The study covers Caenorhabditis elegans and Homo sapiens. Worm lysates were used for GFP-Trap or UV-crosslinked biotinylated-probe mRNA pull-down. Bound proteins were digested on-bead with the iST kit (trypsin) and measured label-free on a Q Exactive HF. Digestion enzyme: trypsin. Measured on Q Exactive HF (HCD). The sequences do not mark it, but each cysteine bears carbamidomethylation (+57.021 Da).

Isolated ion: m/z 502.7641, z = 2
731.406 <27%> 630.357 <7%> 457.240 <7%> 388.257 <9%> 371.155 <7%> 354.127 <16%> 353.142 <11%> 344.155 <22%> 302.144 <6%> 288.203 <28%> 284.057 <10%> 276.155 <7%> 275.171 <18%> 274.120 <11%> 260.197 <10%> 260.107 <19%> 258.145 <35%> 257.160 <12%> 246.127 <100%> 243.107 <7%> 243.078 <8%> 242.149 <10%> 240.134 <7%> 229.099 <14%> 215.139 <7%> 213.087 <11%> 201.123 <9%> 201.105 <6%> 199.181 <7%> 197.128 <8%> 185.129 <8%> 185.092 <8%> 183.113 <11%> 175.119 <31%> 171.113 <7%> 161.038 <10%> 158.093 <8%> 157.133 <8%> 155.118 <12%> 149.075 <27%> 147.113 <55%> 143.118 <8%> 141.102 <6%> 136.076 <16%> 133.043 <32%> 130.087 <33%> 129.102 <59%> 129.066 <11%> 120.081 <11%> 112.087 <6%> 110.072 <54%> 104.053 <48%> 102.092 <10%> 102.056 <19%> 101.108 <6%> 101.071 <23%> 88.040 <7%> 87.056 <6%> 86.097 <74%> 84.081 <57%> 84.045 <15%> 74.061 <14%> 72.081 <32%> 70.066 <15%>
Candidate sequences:
1. CLTNQIQK 99%
Modified residues: only the fixed ones
Calculated mass: 1003.5121 Da
Error: +1.6 ppm
Share of listed intensity explained: 52%
Bond coverage: 5 of 7
Organism: Caenorhabditis elegans
Peptide ends: one end was not made by the enzyme
Residues whose order the peaks leave open: C1-L2, N4-Q5
Peak identities: 74.06 [T immonium], 84.05 [Q-NH3 immonium], 84.08 [K-NH3 immonium], 86.10 [L/I immonium], 87.06 [N immonium], 101.07 [Q immonium], 101.11 [K immonium], 129.10 [y1-H2O], 130.09 [y1-NH3], 133.04 [a1], 147.11 [y1], 246.13 [a2], 257.16 [y2-H2O], 258.15 [y2-NH3], 274.12 [b2], 275.17 [y2], 344.16 [int TNQ], 388.26 [y3], 457.24 [int LTNQ], 630.36 [y5], 731.41 [y6]